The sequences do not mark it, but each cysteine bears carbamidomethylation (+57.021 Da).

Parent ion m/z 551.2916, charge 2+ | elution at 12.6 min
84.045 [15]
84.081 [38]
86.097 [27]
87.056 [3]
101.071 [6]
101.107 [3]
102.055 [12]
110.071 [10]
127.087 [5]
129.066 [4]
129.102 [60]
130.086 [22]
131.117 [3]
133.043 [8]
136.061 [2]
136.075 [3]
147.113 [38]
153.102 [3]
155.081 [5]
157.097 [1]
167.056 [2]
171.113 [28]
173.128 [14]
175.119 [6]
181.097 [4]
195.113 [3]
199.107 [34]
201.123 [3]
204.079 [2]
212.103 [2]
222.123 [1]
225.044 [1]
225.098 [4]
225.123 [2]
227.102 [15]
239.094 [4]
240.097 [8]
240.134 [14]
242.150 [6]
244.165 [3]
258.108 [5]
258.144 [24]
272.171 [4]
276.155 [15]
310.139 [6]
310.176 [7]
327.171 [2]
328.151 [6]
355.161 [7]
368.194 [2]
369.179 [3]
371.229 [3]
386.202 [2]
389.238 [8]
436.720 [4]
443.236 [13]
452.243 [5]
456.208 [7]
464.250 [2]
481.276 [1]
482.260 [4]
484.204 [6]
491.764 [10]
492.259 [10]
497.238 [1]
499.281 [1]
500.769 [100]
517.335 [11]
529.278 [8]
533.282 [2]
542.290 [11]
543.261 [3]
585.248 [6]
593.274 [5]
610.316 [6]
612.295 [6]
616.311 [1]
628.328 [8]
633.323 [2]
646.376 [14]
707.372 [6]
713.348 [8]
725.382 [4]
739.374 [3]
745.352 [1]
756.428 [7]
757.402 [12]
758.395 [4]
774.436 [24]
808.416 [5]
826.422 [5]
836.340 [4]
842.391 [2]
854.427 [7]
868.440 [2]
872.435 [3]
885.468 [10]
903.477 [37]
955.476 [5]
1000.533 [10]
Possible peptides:
1) TPEQEKIEK, probability 0.99
Mods: none; Chemical formula: C47H80N12O18; Calculated monoisotopic mass: 1100.5714 Da; Share of listed intensity explained: 77%; Protein: Eukaryotic translation initiation factor 3 subunit C (MEDL_54866, A0A8S3UG68); Protein's organism: Mytilus edulis; Precursor neutral mass: 1100.569 Da
Assigned peaks: {"84.05": "imm(E-H2O)", "84.08": "imm(K-NH3)", "86.10": "imm(L/I)", "101.07": "imm(Q)", "101.11": "imm(K)", "102.06": "imm(E)", "129.10": "y1-H2O", "130.09": "y1-NH3", "147.11": "y1", "171.11": "a2", "181.10": "b2-H2O", "199.11": "b2", "227.10": "internal PE", "240.10": "internal EQ-H2O", "258.11": "internal EQ", "258.14": "y2-H2O", "276.16": "y2", "310.14": "b3-H2O", "328.15": "b3", "355.16": "internal PEQ", "368.19": "internal QEK-H2O", "371.23": "y3-H2O", "386.20": "internal QEK", "389.24": "y3", "443.24": "y7-H2O^2", "452.24": "y7^2", "456.21": "b4", "484.20": "internal PEQE", "491.76": "y8-H2O^2", "492.26": "y8-NH3^2", "500.77": "y8^2", "517.34": "y4", "542.29": "precursor-H2O^2", "585.25": "b5", "612.30": "internal PEQEK", "646.38": "y5", "713.35": "b6", "725.38": "internal PEQEKI", "756.43": "y6-H2O", "757.40": "y6-NH3", "774.44": "y6", "808.42": "b7-H2O", "826.42": "b7", "885.47": "y7-H2O", "903.48": "y7", "955.48": "b8", "1000.53": "y8"}

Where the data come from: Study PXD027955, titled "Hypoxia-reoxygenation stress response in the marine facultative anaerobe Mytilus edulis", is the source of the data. This sample is of Mytilus edulis origin. Cleaved with trypsin. The experiment used Q Exactive as its mass spectrometer.